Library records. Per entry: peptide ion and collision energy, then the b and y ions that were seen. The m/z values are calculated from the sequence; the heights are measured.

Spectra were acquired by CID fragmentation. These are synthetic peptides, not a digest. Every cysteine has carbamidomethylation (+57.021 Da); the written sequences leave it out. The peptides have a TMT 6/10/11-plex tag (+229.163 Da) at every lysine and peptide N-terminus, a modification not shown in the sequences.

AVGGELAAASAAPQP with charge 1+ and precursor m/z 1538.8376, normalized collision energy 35
MZ:514.319 intensity:1 ann:b(4)+
MZ:643.361 intensity:8 ann:b(5)+
MZ:756.445 intensity:11 ann:b(6)+
MZ:827.482 intensity:20 ann:b(7)+
MZ:898.520 intensity:23 ann:b(8)+
MZ:969.557 intensity:28 ann:b(9)+
MZ:1056.589 intensity:17 ann:b(10)+
MZ:1127.626 intensity:16 ann:b(11)+
MZ:1198.663 intensity:100 ann:b(12)+
MZ:1423.774 intensity:21 ann:b(14)+

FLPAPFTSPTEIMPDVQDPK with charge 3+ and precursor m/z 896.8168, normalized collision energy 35
MZ:358.711 intensity:18 ann:y(4)++
MZ:376.276 intensity:23 ann:y(1)+
MZ:377.239 intensity:15 ann:b(1)+
MZ:408.245 intensity:3 ann:y(5)++
MZ:473.328 intensity:40 ann:y(2)+
MZ:490.323 intensity:18 ann:b(2)+
MZ:514.285 intensity:35 ann:y(7)++
MZ:579.805 intensity:21 ann:y(8)++
MZ:587.375 intensity:3 ann:b(3)+
MZ:588.355 intensity:11 ann:y(3)+
MZ:636.347 intensity:6 ann:y(9)++
MZ:658.413 intensity:23 ann:b(4)+
MZ:700.868 intensity:40 ann:y(10)++
MZ:716.414 intensity:23 ann:y(4)+
MZ:751.392 intensity:6 ann:y(11)++
MZ:755.465 intensity:3 ann:b(5)+
MZ:799.919 intensity:60 ann:y(12)++
MZ:815.482 intensity:16 ann:y(5)+
MZ:843.435 intensity:15 ann:y(13)++
MZ:902.534 intensity:10 ann:b(6)+
MZ:930.509 intensity:6 ann:y(6)+
MZ:967.493 intensity:8 ann:y(15)++
MZ:1003.581 intensity:15 ann:b(7)+
MZ:1016.019 intensity:8 ann:y(16)++
MZ:1027.562 intensity:100 ann:y(7)+
MZ:1090.613 intensity:27 ann:b(8)+
MZ:1100.064 intensity:6 ann:y(18)++
MZ:1156.606 intensity:8 ann:y(19)++
MZ:1158.603 intensity:26 ann:y(8)+
MZ:1187.666 intensity:2 ann:b(9)+
MZ:1271.687 intensity:5 ann:y(9)+
MZ:1288.714 intensity:3 ann:b(10)+
MZ:1400.729 intensity:3 ann:y(10)+
MZ:1417.756 intensity:10 ann:b(11)+
MZ:1530.841 intensity:10 ann:b(12)+
MZ:1661.881 intensity:16 ann:b(13)+

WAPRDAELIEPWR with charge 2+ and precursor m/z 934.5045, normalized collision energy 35
MZ:361.198 intensity:1 ann:y(2)+
MZ:416.250 intensity:19 ann:b(1)+
MZ:458.251 intensity:85 ann:y(3)+
MZ:463.756 intensity:1 ann:b(6)++
MZ:487.287 intensity:26 ann:b(2)+
MZ:528.277 intensity:7 ann:b(7)++
MZ:584.339 intensity:5 ann:b(3)+
MZ:587.294 intensity:7 ann:y(4)+
MZ:641.361 intensity:9 ann:b(9)++
MZ:642.838 intensity:3 ann:y(10)++
MZ:691.365 intensity:15 ann:y(11)++
MZ:700.378 intensity:6 ann:y(5)+
MZ:705.883 intensity:30 ann:b(10)++
MZ:726.883 intensity:10 ann:y(12)++
MZ:740.440 intensity:13 ann:b(4)+
MZ:754.409 intensity:15 ann:b(11)++
MZ:813.462 intensity:54 ann:y(6)+
MZ:847.449 intensity:14 ann:b(12)++
MZ:855.467 intensity:80 ann:b(5)+
MZ:926.505 intensity:19 ann:b(6)+
MZ:942.504 intensity:2 ann:y(7)+
MZ:1013.541 intensity:71 ann:y(8)+
MZ:1055.547 intensity:41 ann:b(7)+
MZ:1128.568 intensity:20 ann:y(9)+
MZ:1168.631 intensity:9 ann:b(8)+
MZ:1281.715 intensity:17 ann:b(9)+
MZ:1284.670 intensity:1 ann:y(10)+
MZ:1381.722 intensity:5 ann:y(11)+
MZ:1410.758 intensity:100 ann:b(10)+
MZ:1452.759 intensity:1 ann:y(12)+
MZ:1507.811 intensity:1 ann:b(11)+
MZ:1693.890 intensity:15 ann:b(12)+

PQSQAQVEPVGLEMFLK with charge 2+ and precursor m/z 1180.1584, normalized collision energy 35
MZ:376.276 intensity:19 ann:y(1)+
MZ:455.282 intensity:10 ann:b(2)+
MZ:489.360 intensity:12 ann:y(2)+
MZ:542.314 intensity:10 ann:b(3)+
MZ:636.428 intensity:13 ann:y(3)+
MZ:670.372 intensity:29 ann:b(4)+
MZ:696.394 intensity:1 ann:y(10)++
MZ:741.409 intensity:23 ann:b(5)+
MZ:745.928 intensity:5 ann:y(11)++
MZ:767.469 intensity:20 ann:y(4)+
MZ:845.476 intensity:8 ann:y(13)++
MZ:869.468 intensity:57 ann:b(6)+
MZ:896.511 intensity:13 ann:y(5)+
MZ:909.505 intensity:1 ann:y(14)++
MZ:968.536 intensity:54 ann:b(7)+
MZ:1009.595 intensity:18 ann:y(6)+
MZ:1017.051 intensity:2 ann:y(16)++
MZ:1066.617 intensity:36 ann:y(7)+
MZ:1097.579 intensity:100 ann:b(8)+
MZ:1165.685 intensity:4 ann:y(8)+
MZ:1194.632 intensity:2 ann:b(9)+
MZ:1262.738 intensity:95 ann:y(9)+
MZ:1293.700 intensity:23 ann:b(10)+
MZ:1350.721 intensity:6 ann:b(11)+
MZ:1391.781 intensity:37 ann:y(10)+
MZ:1463.806 intensity:10 ann:b(12)+
MZ:1490.849 intensity:18 ann:y(11)+
MZ:1592.848 intensity:12 ann:b(13)+
MZ:1618.908 intensity:14 ann:y(12)+
MZ:1689.945 intensity:14 ann:y(13)+
MZ:1723.889 intensity:7 ann:b(14)+
MZ:1818.003 intensity:3 ann:y(14)+
MZ:1870.957 intensity:9 ann:b(15)+
MZ:1905.035 intensity:8 ann:y(15)+
MZ:1984.041 intensity:7 ann:b(16)+

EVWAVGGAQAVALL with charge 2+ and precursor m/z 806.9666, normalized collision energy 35
MZ:458.281 intensity:5 ann:b(2)+
MZ:486.329 intensity:3 ann:y(5)+
MZ:614.387 intensity:8 ann:y(6)+
MZ:644.361 intensity:5 ann:b(3)+
MZ:685.424 intensity:100 ann:y(7)+
MZ:715.398 intensity:13 ann:b(4)+
MZ:814.466 intensity:16 ann:b(5)+
MZ:871.488 intensity:3 ann:b(6)+
MZ:898.536 intensity:8 ann:y(10)+
MZ:969.573 intensity:3 ann:y(11)+
MZ:999.546 intensity:8 ann:b(8)+
MZ:1127.605 intensity:8 ann:b(9)+
MZ:1198.642 intensity:5 ann:b(10)+
MZ:1297.710 intensity:8 ann:b(11)+

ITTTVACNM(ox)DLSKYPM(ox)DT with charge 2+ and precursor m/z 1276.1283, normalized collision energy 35
MZ:479.181 intensity:33 ann:y(4)+
MZ:642.244 intensity:17 ann:y(5)+
MZ:646.397 intensity:33 ann:b(4)+
MZ:745.466 intensity:67 ann:b(5)+
MZ:816.503 intensity:50 ann:b(6)+
MZ:955.510 intensity:100 ann:b(13)++
MZ:976.534 intensity:33 ann:b(7)+
MZ:999.502 intensity:17 ann:y(6)+
MZ:1086.534 intensity:33 ann:y(7)+
MZ:1199.618 intensity:83 ann:y(8)+
MZ:1237.612 intensity:33 ann:b(9)+
MZ:1314.645 intensity:17 ann:y(9)+
MZ:1352.639 intensity:67 ann:b(10)+
MZ:1465.723 intensity:33 ann:b(11)+
MZ:1552.755 intensity:17 ann:b(12)+
MZ:1806.791 intensity:17 ann:y(13)+
MZ:1910.013 intensity:17 ann:b(13)+